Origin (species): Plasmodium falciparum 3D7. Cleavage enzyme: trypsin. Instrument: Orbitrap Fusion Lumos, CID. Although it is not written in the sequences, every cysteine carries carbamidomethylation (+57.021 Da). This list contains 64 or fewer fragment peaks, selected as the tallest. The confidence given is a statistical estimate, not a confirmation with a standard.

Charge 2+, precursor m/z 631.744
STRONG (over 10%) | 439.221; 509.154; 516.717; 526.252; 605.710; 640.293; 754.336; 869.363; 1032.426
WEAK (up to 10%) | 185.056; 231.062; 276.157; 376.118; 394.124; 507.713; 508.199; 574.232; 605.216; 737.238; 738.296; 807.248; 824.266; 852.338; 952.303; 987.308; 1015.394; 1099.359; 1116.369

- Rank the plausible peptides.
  {"DDYDNNSYEK": "99%"}

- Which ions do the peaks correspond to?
  276.157 (y2), 439.221 (y3), 526.252 (y4), 640.293 (y5), 754.336 (y6), 869.363 (y7), 1032.426 (y8), 516.717 (y8++), 574.232 (y9++), 231.062 (b2), 394.124 (b3), 509.154 (b4), 737.238 (b6), 824.266 (b7), 1116.369 (b9), 852.338 (y7-NH3), 1015.394 (y8-NH3), 507.713 (y8-H2O++), 508.199 (y8-NH3++), 376.118 (b3-H2O), 807.248 (b7-NH3), 1099.359 (b9-NH3)

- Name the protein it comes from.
  Serine-repeat antigen protein 6 (SERA6, Q9TY96), residues 569 to 578.

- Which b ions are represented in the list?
  b2, b3, b4, b6, b7 and b9.